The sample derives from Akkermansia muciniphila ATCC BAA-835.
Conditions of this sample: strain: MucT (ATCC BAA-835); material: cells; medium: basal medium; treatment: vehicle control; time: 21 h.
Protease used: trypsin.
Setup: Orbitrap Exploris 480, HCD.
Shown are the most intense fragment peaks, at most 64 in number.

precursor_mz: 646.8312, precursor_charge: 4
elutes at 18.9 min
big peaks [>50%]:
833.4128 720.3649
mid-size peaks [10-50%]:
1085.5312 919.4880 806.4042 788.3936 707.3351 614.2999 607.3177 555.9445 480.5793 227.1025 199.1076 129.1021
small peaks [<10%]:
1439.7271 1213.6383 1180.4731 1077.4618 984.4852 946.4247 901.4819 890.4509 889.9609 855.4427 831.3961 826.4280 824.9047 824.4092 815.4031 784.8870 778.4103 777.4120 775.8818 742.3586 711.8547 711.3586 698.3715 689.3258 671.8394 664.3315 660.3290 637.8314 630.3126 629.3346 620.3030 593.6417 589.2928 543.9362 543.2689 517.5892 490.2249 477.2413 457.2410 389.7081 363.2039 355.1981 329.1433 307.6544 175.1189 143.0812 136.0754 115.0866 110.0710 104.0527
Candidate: FAPN[Deamidated]IYVLDYLNETQQLTAELK, tentative, 45%
Neutral mass: 2583.296 Da
Ion assignments:
mz,ion
129.1021,y1-18
136.0754,immonium Y
637.8314,y11^2
689.3258,b6-18
707.3351,b6
778.4103,a7
788.3936,b7-18
806.4042,b7
824.4092,y14-18^2
824.9047,y14-17^2
833.4128,y14^2
889.9609,y15^2
901.4819,b8-18
919.4880,b8